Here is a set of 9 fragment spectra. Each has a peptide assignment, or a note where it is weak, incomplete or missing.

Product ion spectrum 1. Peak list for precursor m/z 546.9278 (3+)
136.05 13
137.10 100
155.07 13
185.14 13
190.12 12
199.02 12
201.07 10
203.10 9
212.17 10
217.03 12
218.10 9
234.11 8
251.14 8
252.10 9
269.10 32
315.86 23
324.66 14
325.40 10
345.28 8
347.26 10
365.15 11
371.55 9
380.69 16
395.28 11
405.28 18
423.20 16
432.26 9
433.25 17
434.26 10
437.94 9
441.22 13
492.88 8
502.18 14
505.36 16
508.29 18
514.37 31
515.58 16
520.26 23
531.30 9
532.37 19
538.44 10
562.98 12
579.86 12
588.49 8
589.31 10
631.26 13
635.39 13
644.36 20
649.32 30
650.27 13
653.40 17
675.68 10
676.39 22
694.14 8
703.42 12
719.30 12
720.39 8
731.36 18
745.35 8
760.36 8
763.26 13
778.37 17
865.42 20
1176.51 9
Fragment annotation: 155.07 [y1] | 212.17 [y2] | 269.10 [y3] | 405.28 [y4] | 203.10 [y4^2+] | 520.26 [y5] | 649.32 [y6] | 778.37 [y7] | 865.42 [y8] | 433.25 [y8^2+] | 365.15 [b3] | 137.10 [y1-H2O] | 251.14 [y3-H2O] | 252.10 [y3-NH3] | 760.36 [y7-H2O] | 532.37 [y10-H3PO4^2+] | 1176.51 [y11-H3PO4] | 653.40 [y12-H3PO4^2+] | 676.39 [b6-H3PO4] | 514.37 [precursor-H3PO4^3+] | 650.27 [y6 M+1]
Hits:
1) K(+8)VELS(ph)ESEEDK(+8)GGK(+8) - 0.98
Calculated mass: 1637.7612 Da | Intensity explained: 46% | Protein match: Serine/arginine repetitive matrix protein 1 (SRRM1, Q8IYB3) | Stretches of unproven order: K1-E3, L4-E6

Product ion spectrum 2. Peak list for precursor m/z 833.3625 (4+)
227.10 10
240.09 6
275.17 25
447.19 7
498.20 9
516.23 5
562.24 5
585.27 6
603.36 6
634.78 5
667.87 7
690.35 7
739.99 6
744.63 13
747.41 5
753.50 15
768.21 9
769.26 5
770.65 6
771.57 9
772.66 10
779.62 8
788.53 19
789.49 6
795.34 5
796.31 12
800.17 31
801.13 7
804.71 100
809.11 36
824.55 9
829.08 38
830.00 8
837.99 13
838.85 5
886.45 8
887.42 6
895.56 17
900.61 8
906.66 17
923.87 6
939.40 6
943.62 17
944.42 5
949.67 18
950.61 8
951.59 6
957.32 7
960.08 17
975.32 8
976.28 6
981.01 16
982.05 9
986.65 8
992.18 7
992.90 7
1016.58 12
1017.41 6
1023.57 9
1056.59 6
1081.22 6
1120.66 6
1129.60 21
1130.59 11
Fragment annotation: 275.17 [y2] | 447.19 [y4] | 562.24 [y5] | 690.35 [y6] | 667.87 [y11^2+] | 516.23 [b4] | 975.32 [b8] | 788.53 [y14-H3PO4^2+] | 895.56 [y16-H3PO4^2+] | 960.08 [y17-H3PO4^2+] | 1016.58 [y18-H3PO4^2+] | 1081.22 [y19-H3PO4^2+] | 1129.60 [y20-H3PO4^2+] | 498.20 [b4-H2O] | 585.27 [b5-H2O] | 957.32 [b8-H2O] | 809.11 [precursor-H3PO4^4+] | 976.28 [b8 M+1]
Hits:
1) EEKESEDKPEIEDVGS(ph)DEEEEKKDGDKK - 0.99
Calculated mass: 3329.4195 Da | Intensity explained: 29% | Protein match: Heat shock protein HSP 90-alpha (HSP90AA1, P07900) | Stretches of unproven order: E1-E4, S5-K8, P9-D17, E18-K22, G25-D26

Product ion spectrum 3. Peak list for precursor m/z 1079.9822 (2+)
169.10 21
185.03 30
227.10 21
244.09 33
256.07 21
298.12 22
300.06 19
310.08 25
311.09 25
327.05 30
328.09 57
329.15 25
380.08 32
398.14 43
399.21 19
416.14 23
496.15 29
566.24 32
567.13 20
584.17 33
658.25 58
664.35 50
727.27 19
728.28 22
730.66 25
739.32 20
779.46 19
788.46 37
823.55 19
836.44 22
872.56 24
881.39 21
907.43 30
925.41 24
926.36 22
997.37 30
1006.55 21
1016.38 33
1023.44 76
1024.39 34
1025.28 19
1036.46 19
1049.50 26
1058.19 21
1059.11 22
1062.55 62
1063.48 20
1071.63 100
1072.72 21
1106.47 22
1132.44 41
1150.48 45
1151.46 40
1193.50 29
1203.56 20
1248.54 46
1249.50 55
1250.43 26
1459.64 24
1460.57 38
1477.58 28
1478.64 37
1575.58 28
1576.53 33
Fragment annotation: 244.09 [y2] | 658.25 [y6] | 926.36 [y8] | 1023.44 [y9] | 1151.46 [y10] | 1248.54 [y11] | 1478.64 [y13] | 1575.58 [y14] | 788.46 [y14^2+] | 872.56 [y16^2+] | 329.15 [b4] | 416.14 [b5] | 584.17 [b7] | 227.10 [y2-NH3] | 727.27 [y7-H3PO4] | 925.41 [y9-H3PO4] | 1150.48 [y11-H3PO4] | 1477.58 [y14-H3PO4] | 739.32 [y14-H3PO4^2+] | 779.46 [y14-H2O^2+] | 823.55 [y16-H3PO4^2+] | 169.10 [b2-H2O] | 398.14 [b5-H2O] | 496.15 [b6-NH3] | 566.24 [b7-H2O] | 1024.39 [y9 M+1] | 1576.53 [y14 M+1]
Hits:
1) EGAASPAPETPQPTS(ph)PETSPK - 0.85
2) EGAASPAPETPQPTSPETS(ph)PK - 0.05
Localization is not certain.
Calculated mass: 2157.9467 Da | Intensity explained: 44% | Protein match: Coiled-coil domain-containing protein 9 (CCDC9, Q9Y3X0) | Stretches of unproven order: E1-A4, P6-A7, E9-T10, T14-S15, P16-S19, P20-K21

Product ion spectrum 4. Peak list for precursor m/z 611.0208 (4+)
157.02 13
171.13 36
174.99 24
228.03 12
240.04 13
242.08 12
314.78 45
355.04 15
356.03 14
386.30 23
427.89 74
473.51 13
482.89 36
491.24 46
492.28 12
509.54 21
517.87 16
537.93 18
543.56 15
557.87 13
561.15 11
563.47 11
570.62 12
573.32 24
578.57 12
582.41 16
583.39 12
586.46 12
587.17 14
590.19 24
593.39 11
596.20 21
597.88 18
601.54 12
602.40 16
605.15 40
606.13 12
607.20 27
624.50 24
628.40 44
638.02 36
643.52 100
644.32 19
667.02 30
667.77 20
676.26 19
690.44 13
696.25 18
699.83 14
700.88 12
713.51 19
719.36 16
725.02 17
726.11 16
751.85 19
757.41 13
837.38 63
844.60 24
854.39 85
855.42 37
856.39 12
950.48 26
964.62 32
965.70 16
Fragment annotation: 174.99 [y1] | 491.24 [y5] | 628.40 [y6] | 314.78 [y6^2+] | 757.41 [y7] | 854.39 [y8] | 427.89 [y8^2+] | 844.60 [y15^2+] | 638.02 [y17^3+] | 171.13 [b2] | 587.17 [b8] | 837.38 [y8-NH3] | 964.62 [y19-H3PO4^2+] | 492.28 [y5 M+1] | 855.42 [y8 M+1]
Hits:
1) GLSSAGGGS(ph)PHREDAQPEHSASAR - 0.65
2) GLS(ph)SAGGGSPHREDAQPEHSASAR - 0.15
3) GLSS(ph)AGGGSPHREDAQPEHSASAR - 0.15
Localization is not certain.
Protein match: Transcription factor IIIB 90 kDa subunit (BRF1, Q92994)

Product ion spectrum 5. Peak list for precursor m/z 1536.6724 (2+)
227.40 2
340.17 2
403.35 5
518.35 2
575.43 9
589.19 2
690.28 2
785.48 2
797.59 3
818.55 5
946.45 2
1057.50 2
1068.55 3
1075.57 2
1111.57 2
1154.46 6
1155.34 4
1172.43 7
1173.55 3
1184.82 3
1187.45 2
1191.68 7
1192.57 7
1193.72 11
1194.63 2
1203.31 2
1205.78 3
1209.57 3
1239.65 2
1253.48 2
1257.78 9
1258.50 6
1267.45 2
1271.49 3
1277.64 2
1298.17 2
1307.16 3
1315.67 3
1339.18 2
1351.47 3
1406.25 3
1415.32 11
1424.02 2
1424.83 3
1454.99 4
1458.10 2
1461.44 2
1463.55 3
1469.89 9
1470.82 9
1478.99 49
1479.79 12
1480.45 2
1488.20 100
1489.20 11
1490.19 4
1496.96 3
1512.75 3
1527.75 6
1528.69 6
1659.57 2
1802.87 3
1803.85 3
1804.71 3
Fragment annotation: 403.35 [y3] | 518.35 [y4] | 575.43 [y5] | 690.28 [y6] | 818.55 [y7] | 946.45 [y8] | 1075.57 [y9] | 1172.43 [b10] | 1271.49 [b11] | 1802.87 [y16-H3PO4] | 1193.72 [y21-H3PO4^2+] | 1257.78 [y22-H3PO4^2+] | 1154.46 [b10-H2O] | 1253.48 [b11-H2O] | 1512.75 [b14-H3PO4] | 1527.75 [precursor-H2O^2+] | 1155.34 [b10-H2O M+1] | 1173.55 [b10 M+1] | 1803.85 [y16-H3PO4 M+1]
Hits:
1) ESEDKPEIEDVGS(ph)DEEEEKKDGDKKK - 0.99
Calculated mass: 3071.3344 Da | Intensity explained: 22% | Protein match: Heat shock protein HSP 90-alpha (HSP90AA1, P07900) | Stretches of unproven order: E1-D10, G12-E17

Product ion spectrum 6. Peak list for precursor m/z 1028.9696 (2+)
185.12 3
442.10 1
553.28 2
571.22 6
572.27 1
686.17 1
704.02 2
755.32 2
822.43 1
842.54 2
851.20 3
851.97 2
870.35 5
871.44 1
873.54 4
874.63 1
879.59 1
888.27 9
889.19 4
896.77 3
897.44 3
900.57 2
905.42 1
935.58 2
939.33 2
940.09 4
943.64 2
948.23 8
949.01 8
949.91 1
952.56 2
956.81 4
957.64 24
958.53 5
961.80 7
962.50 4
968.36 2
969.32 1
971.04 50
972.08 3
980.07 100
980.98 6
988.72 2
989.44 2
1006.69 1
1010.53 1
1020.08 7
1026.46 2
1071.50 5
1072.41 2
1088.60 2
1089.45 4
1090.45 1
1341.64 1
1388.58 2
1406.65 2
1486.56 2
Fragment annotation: 185.12 [y1] | 571.22 [y4] | 1089.45 [y8] | 900.57 [y13^2+] | 968.36 [b8] | 1486.56 [b12] | 553.28 [y4-H2O] | 1071.50 [y8-H2O] | 755.32 [b7-H3PO4] | 870.35 [b8-H3PO4] | 1388.58 [b12-H3PO4] | 888.27 [b15-H3PO4^2+] | 980.07 [precursor-H3PO4^2+] | 1020.08 [precursor-H2O^2+] | 572.27 [y4 M+1] | 871.44 [b8-H3PO4 M+1] | 969.32 [b8 M+1] | 1090.45 [y8 M+1]
Hits:
1) AGET(ph)R(+10)FTDTR(+10)K(+8)DEQER(+10) - 0.50
2) AGETR(+10)FT(ph)DTR(+10)K(+8)DEQER(+10) - 0.35
3) AGETR(+10)FTDT(ph)R(+10)K(+8)DEQER(+10) - 0.15
Localization is not certain.
Protein match: Elongation factor 2 (EEF2, P13639)

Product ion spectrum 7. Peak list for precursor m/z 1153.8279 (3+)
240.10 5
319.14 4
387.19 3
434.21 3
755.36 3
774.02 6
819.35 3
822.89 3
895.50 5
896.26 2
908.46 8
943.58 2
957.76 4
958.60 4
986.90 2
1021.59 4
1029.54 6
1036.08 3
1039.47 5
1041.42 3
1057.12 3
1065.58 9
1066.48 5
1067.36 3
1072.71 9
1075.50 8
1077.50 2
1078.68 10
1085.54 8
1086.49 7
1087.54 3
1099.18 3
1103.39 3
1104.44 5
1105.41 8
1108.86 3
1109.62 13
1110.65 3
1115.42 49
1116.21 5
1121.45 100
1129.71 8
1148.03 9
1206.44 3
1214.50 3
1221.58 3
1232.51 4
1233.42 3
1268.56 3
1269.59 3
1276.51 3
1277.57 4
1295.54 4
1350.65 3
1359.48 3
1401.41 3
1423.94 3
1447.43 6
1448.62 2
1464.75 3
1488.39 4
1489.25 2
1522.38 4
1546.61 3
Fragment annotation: 319.14 [y3] | 434.21 [y4] | 819.35 [y7] | 1077.50 [y9] | 1206.44 [y10] | 822.89 [y14^2+] | 387.19 [b3] | 1104.44 [b9] | 1232.51 [b10] | 908.46 [b15^2+] | 1546.61 [y14-H3PO4] | 774.02 [y14-H3PO4^2+] | 1065.58 [y19-H3PO4^2+] | 1129.71 [y20-H3PO4^2+] | 1359.48 [y24-H3PO4^2+] | 240.10 [b2-H2O] | 755.36 [b6-H2O] | 1214.50 [b10-H2O] | 1078.68 [b19-H3PO4^2+] | 1464.75 [b25-H3PO4^2+] | 1522.38 [b26-H3PO4^2+] | 1072.71 [b28-H3PO4^3+] | 1105.41 [b28^3+ or y19-H2O^2+] | 1121.45 [precursor-H3PO4^3+] | 1148.03 [precursor-H2O^3+] | 1233.42 [b10 M+1]
Hits:
1) EKEEKESEDKPEIEDVGS(ph)DEEEEKKDGDK - 0.99
Calculated mass: 3458.4621 Da | Intensity explained: 52% | Protein match: Heat shock protein HSP 90-alpha (HSP90AA1, P07900) | Stretches of unproven order: E1-E3, E4-D9, P11-D15, V16-D19, E23-K25, G27-K29

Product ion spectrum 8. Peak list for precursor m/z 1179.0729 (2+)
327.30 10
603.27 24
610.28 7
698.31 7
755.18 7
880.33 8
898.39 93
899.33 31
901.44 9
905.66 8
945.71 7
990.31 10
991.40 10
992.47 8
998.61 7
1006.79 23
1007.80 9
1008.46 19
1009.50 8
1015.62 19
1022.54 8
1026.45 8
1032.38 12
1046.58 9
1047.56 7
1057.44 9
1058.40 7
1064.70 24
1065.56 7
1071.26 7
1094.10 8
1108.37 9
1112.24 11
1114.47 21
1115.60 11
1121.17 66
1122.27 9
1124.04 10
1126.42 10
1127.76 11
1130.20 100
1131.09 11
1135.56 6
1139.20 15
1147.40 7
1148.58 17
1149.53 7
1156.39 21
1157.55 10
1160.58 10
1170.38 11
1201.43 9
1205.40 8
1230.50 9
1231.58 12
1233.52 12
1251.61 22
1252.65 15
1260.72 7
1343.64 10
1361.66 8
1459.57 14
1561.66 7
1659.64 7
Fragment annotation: 603.27 [y5] | 898.39 [y8] | 1026.45 [y9] | 1251.61 [y11] | 1659.64 [y15] | 901.44 [y17^2+] | 1064.70 [y20^2+] | 327.30 [b3] | 698.31 [b7] | 755.18 [b8] | 1459.57 [b14] | 880.33 [y8-H2O] | 1561.66 [y15-H3PO4] | 610.28 [b6-NH3] | 1361.66 [b14-H3PO4] | 1006.79 [b20-H3PO4^2+ or y19-H2O^2+] | 1008.46 [b11-H3PO4 or y9-H2O] | 1233.52 [b13-H3PO4 or y11-H2O] | 1130.20 [precursor-H3PO4^2+] | 899.33 [y8 M+1] | 1252.65 [y11 M+1]
Hits:
1) TKPTQAAGPSS(ph)PQKPPTPEETK - 0.90
2) TKPTQAAGPS(ph)SPQKPPTPEETK - 0.10
Localization is not certain.
Calculated mass: 2356.1312 Da | Intensity explained: 48% | Protein match: DNA repair protein XRCC1 (XRCC1, P18887) | Stretches of unproven order: T1-K2, T4-Q5, P9-S11, P12-Q13, P15-T17, P18-K22

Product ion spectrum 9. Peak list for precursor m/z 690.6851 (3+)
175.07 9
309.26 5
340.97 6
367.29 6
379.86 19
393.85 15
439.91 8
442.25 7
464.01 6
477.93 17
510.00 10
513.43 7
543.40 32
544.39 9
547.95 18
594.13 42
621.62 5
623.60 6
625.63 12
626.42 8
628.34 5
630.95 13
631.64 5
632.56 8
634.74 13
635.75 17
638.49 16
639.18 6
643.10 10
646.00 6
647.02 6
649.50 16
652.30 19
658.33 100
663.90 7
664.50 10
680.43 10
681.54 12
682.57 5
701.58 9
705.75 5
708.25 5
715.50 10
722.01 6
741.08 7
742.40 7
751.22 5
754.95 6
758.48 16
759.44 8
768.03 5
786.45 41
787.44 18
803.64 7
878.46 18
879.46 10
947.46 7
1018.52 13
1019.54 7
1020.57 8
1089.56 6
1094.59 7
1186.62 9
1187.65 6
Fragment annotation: 175.07 [y1] | 543.40 [y5] | 680.43 [y6] | 878.46 [y8] | 439.91 [y8^2+] | 643.10 [y12^2+] | 367.29 [b3] | 649.50 [b6] | 786.45 [b7] | 393.85 [b7^2+] | 477.93 [b9^2+] | 513.43 [b10^2+] | 947.46 [y9-H3PO4] | 1018.52 [y10-H3PO4] | 1089.56 [y11-H3PO4] | 1186.62 [y12-H3PO4] | 754.95 [y15-H3PO4^2+] | 803.64 [y16-H3PO4^2+] | 1094.59 [b11-H3PO4] | 547.95 [b11-H3PO4^2+] | 647.02 [b13-H3PO4^2+] | 715.50 [b14-H3PO4^2+] | 758.48 [a7] | 594.13 [y11^2+ or y12-H3PO4^2+] | 658.33 [precursor-H3PO4^3+] | 544.39 [y5 M+1] | 787.44 [b7 M+1] | 879.46 [y8 M+1] | 1019.54 [y10-H3PO4 M+1]
Hits:
1) PIRPGQHPAAS(ph)PTHPSAIR - 0.99
Calculated mass: 2069.0320 Da | Intensity explained: 62% | Protein match: Kinesin-1 heavy chain (KIF5B, P33176) | Stretches of unproven order: P1-R3, P4-Q6, P8-A9, P12-T13, P15-I18

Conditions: Taxonomy: Homo sapiens. Instrument = Orbitrap Fusion. Fragment masses are of low resolution, good to about 0.5 m/z.